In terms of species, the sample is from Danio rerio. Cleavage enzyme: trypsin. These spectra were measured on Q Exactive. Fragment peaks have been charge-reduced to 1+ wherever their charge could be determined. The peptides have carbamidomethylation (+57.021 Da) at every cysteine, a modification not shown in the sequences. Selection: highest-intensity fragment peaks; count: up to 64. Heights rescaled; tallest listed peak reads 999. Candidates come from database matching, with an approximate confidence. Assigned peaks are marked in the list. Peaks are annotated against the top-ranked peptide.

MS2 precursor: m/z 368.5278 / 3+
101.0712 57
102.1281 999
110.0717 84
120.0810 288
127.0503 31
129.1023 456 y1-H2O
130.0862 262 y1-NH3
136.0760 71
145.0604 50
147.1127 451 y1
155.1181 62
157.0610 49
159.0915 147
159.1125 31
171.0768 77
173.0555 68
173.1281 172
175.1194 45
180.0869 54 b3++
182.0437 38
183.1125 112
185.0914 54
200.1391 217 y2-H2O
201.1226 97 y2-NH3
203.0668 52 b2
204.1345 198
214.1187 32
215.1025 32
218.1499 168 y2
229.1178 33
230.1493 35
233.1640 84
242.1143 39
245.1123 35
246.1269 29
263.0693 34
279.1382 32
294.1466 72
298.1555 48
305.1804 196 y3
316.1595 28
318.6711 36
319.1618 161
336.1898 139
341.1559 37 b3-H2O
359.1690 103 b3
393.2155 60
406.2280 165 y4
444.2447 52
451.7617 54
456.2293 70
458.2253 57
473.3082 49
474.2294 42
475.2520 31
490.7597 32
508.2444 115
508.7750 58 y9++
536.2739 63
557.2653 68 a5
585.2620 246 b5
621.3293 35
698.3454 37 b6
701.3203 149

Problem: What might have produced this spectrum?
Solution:
- SDRPELTSAK [secure]

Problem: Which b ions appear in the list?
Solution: b2, b3, b5 and b6.

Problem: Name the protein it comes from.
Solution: Electron transfer flavoprotein subunit alpha (etfa, Q7ZUS9), residues 208 to 217.

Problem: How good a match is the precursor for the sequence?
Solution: The m/z calculates to 368.5279, so the error is -0.3 ppm.

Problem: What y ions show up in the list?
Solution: y1, y2, y3, y4 and y9.